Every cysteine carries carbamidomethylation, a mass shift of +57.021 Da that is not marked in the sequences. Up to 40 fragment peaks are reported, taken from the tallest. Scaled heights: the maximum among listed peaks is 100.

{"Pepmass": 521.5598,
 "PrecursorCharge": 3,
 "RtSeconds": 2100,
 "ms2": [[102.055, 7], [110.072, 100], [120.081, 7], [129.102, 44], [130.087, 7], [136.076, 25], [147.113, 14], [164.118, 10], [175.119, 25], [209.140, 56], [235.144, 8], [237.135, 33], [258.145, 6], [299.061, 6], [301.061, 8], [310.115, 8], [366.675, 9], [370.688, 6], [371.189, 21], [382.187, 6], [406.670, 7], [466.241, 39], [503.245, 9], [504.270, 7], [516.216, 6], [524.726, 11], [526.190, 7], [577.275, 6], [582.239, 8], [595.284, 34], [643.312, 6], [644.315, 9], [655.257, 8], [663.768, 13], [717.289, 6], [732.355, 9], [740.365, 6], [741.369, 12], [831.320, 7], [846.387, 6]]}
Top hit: no peptide assigned
Neutral mass: 1561.658 Da

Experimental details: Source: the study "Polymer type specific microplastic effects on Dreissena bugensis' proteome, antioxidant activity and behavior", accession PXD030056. Species of origin: Dreissena rostriformis bugensis. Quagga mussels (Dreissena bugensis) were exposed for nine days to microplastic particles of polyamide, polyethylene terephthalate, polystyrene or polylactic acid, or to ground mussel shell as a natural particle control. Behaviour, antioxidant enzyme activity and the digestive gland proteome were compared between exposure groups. Sample details: material: digestive gland. enzyme=trypsin. Spectra from Q Exactive HF-X.